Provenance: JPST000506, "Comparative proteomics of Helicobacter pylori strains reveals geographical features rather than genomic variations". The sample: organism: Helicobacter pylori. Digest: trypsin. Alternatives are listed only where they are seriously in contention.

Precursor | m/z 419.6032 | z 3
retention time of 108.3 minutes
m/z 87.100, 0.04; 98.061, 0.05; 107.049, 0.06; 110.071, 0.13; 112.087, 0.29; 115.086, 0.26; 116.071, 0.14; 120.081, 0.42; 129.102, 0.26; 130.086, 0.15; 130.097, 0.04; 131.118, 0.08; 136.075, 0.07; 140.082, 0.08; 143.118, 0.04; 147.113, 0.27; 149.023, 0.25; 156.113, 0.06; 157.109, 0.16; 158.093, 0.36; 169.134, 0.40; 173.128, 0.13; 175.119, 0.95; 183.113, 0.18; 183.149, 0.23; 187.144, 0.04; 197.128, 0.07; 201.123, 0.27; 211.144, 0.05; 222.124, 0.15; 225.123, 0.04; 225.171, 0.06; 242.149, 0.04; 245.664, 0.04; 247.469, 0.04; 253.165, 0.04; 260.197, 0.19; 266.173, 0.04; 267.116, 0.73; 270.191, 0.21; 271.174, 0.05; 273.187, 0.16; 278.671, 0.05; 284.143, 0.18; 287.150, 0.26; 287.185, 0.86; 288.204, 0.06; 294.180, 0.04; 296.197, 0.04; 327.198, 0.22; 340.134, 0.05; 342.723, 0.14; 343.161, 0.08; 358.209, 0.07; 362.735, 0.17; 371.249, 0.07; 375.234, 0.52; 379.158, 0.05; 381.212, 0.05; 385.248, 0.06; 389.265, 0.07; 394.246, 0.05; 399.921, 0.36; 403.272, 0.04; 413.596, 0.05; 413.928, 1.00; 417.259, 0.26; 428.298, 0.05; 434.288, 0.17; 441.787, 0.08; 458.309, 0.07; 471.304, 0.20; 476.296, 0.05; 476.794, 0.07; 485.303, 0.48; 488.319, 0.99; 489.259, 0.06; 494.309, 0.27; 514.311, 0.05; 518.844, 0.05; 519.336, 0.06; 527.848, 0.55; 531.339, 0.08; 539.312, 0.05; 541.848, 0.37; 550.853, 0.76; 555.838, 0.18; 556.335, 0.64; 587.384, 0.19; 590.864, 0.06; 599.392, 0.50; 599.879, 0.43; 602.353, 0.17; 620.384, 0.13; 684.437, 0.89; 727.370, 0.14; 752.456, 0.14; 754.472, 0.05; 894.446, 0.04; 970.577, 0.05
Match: RLFRPVLSLR - 0.99
Mods: none; Chemical formula: C58H101N19O12; Calculated mass: 1255.7877 Da; Error: +0.0 ppm; Share of listed intensity explained: 59%; Backbone bonds with an ion: 9 of 9; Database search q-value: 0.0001; Precursor neutral mass: 1255.788 Da
Peak assignments: [(112.087, "imm R-NH3"), (120.081, "imm F"), (157.109, "y1-H2O"), (158.093, "y1-NH3"), (169.134, "int(PV-CO)"), (173.128, "int(LS-CO)"), (175.119, "y1"), (183.113, "int(LS-H2O)"), (197.128, "int(PV)"), (201.123, "int(LS)"), (253.165, "b2-NH3"), (270.191, "b2"), (271.174, "y2-NH3"), (278.671, "b4-NH3++"), (287.185, "b4++"), (288.204, "y2"), (327.198, "b5-NH3++"), (342.723, "y6++"), (358.209, "y3-NH3"), (375.234, "y3"), (385.248, "b6++"), (389.265, "a3"), (413.596, "precursor-H2O+++"), (413.928, "precursor-NH3+++"), (417.259, "b3"), (441.787, "b7++"), (476.296, "b8-H2O++"), (476.794, "b8-NH3++"), (485.303, "b8++"), (488.319, "y4"), (494.309, "y8++"), (514.311, "int(LFRP)"), (541.848, "b9++"), (550.853, "y9++"), (556.335, "b4-NH3"), (587.384, "y5"), (684.437, "y6"), (752.456, "b6-NH3"), (970.577, "y8-NH3")]